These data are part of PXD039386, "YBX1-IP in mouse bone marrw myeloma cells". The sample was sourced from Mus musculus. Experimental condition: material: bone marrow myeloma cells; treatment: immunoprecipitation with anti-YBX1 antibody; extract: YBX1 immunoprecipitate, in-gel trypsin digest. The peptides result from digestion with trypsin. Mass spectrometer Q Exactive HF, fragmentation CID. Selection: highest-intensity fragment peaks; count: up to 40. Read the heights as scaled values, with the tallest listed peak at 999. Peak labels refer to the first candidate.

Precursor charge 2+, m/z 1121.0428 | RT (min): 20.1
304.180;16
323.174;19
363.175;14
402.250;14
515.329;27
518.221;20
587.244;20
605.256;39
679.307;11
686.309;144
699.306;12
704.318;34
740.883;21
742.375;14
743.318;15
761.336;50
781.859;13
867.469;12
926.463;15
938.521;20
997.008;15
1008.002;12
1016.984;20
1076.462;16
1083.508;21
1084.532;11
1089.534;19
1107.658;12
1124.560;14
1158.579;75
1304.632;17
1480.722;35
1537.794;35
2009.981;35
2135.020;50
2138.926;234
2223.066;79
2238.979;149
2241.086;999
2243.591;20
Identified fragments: 402.250 is y3 +VQR, 515.329 is y4 +L, 1158.579 is y10, 1480.722 is y13 +PPQ, 740.883 is y13²⁺, 926.463 is y18²⁺, 2009.981 is y20 +GT, 518.221 is b6, 605.256 is b7 +S, 704.318 is b8 +V, 761.336 is b9 +G, 1083.508 is b12 +PPQ, 587.244 is b7-H2O, 686.309 is b8-H2O, 743.318 is b9-H2O, 2241.086 is parent, 323.174 is internal-PPQ
Proposed sequence: [+57.0215]-SSGTGASVGPPQPSDQDTLVQR, 0.35 or anything else, 0.65
Neutral mass: 2240.071 Da